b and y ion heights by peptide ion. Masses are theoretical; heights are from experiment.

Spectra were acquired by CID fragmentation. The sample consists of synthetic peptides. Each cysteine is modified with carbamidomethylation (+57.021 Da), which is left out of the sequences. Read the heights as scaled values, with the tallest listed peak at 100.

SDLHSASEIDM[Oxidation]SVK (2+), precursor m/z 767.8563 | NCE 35
246.181 3 y2
316.150 2 b3
333.213 5 y3
414.180 2 b8(2+)
419.205 1 y7(2+)
453.209 21 b4
480.249 22 y4
498.239 3 y9(2+)
528.236 1 b10(2+)
540.241 22 b5
595.276 15 y5
601.753 17 b11(2+)
610.285 48 y11(2+)
611.278 21 b6
645.269 6 b12(2+)
666.827 100 y12(2+)
694.804 16 b13(2+)
698.310 10 b7
708.360 16 y6
724.340 22 y13(2+)
827.353 6 b8
837.402 10 y7
924.434 41 y8
940.437 11 b9
995.471 40 y9
1055.464 18 b10
1082.503 79 y10
1202.499 2 b11
1219.562 5 y11
1289.531 9 b12
1388.600 7 b13

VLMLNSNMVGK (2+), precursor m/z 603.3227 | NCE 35
204.134 15 y2
213.160 24 b2
303.203 9 y3
318.163 1 y6(2+)
344.200 27 b3
375.184 1 y7(2+)
431.726 2 y8(2+)
434.243 6 y4
457.284 18 b4
497.246 65 y9(2+)
548.286 13 y5
553.788 24 y10(2+)
571.327 23 b5
635.318 26 y6
658.359 3 b6
749.361 76 y7
772.402 7 b7
862.445 61 y8
903.443 7 b8
993.486 100 y9
1002.511 24 b9
1059.533 8 b10
1106.570 2 y10

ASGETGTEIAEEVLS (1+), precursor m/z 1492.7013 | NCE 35
446.188 1 b5
447.245 1 y4
503.210 1 b6
576.288 1 y5
604.257 1 b7
647.325 1 y6
733.300 4 b8
760.409 1 y7
846.384 14 b9
889.451 1 y8
917.421 8 b10
990.499 1 y9
1046.464 13 b11
1047.520 1 y10
1148.568 2 y11
1175.506 33 b12
1274.575 97 b13
1277.611 1 y12
1334.632 4 y13
1387.659 100 b14
1421.664 1 y14

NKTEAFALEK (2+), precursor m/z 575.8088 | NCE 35
243.145 19 b2
276.155 3 y2
304.176 1 y5(2+)
339.695 1 y6(2+)
344.193 8 b3
346.174 1 b6(2+)
381.693 1 b7(2+)
389.239 4 y3
404.216 1 y7(2+)
438.235 1 b8(2+)
454.740 1 y8(2+)
460.277 6 y4
473.235 4 b4
518.787 16 y9(2+)
544.273 3 b5
607.345 8 y5
678.382 17 y6
691.341 3 b6
762.378 4 b7
807.425 39 y7
875.462 6 b8
908.472 100 y8
1004.505 7 b9
1036.567 1 y9